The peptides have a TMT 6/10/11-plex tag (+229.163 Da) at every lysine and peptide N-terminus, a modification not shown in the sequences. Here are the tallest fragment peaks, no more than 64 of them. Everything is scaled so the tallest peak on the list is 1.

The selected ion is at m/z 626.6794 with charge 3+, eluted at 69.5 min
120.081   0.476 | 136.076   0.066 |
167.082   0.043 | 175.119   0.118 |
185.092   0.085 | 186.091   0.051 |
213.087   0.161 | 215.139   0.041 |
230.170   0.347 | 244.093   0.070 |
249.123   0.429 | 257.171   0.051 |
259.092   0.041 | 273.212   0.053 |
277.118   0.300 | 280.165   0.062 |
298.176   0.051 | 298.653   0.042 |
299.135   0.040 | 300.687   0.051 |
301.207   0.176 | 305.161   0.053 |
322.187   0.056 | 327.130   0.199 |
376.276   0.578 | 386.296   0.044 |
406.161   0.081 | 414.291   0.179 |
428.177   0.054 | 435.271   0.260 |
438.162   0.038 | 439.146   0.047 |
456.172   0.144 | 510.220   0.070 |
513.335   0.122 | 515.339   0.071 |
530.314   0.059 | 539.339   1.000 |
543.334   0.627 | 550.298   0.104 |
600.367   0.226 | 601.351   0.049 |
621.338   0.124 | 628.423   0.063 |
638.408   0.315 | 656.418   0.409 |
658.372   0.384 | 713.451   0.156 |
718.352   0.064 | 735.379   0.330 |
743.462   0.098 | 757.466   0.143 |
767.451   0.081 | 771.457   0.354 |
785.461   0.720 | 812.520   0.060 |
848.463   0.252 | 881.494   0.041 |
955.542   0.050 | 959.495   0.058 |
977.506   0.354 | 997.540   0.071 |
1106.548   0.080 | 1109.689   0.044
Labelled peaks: y1 376.276 | y2 539.339 | y3 638.408 | y4 767.451 | y5 881.494 | b1 301.207 | b2 414.291 | b3 543.334 | b4 656.418 | b5 785.461 | b7 997.540 | a1 273.212 | a2 386.296 | a3 515.339 | a4 628.423 | a5 757.466 | int(PD-CO) 185.092 | int(PD) 213.087 | int(NE) 244.093 | int(PDN) 327.130 | int(EPDN) 456.172 | Imm-Y 136.076 | intact tag 230.170
First choice: AIELEPDNEVYK, confident, 99%
Modified residues: only the fixed ones
Formula: C79[13C]8H138N16[15N]2O27
Error: -1.3 ppm
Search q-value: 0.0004
Source protein: LD24721p (Sgt, Q9VJD4)
Taxon: Drosophila melanogaster
Precursor neutral mass: 1877.016 Da
Residues whose order the peaks leave open: P6-D7

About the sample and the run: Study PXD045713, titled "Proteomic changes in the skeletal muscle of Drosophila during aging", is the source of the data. Origin (species): Drosophila melanogaster. Sample conditions: run type: fraction series; strain: w1118; material: thorax (skeletal muscle), male; mixed conditions: age 1 week and 8 weeks; fraction: 6. Digest: trypsin. Which instrument and fragmentation? Orbitrap Fusion and HCD.